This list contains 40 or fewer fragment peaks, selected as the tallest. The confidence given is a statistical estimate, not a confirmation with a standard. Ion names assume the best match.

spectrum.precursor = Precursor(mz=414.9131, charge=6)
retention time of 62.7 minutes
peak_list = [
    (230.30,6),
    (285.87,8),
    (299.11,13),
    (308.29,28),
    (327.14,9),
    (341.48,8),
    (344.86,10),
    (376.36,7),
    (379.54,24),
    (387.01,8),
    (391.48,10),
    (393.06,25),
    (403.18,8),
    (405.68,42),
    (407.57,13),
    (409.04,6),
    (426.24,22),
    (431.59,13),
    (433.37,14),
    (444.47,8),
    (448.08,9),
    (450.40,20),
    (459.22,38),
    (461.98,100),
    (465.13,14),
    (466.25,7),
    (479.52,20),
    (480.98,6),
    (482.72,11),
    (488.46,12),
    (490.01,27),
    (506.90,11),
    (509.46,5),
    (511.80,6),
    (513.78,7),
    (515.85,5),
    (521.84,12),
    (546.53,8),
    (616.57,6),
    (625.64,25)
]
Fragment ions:
m/z 285.87: y3 2+
m/z 344.86: b2 2+
m/z 376.36: y1
m/z 433.37: y2
m/z 461.98: b4 2+
m/z 488.46: y12 3+
m/z 490.01: y7 2+
m/z 546.53: y8 2+
m/z 625.64: y10 2+
Sequences that fit:
1) (+229.16)-TK(+229.16)PHVNVGTIGHVDHGK(+229.16) via the M+1 peak (confidence 70%)
2) (+229.16)-TK(+229.16)PHVN(+0.98)VGTIGHVDHGK(+229.16) (confidence 15%)

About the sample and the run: Proteins were digested with trypsin. Acquisition details: instrument Orbitrap Fusion Lumos, fragmentation CID. Fragment masses are of low resolution, good to about 0.5 m/z.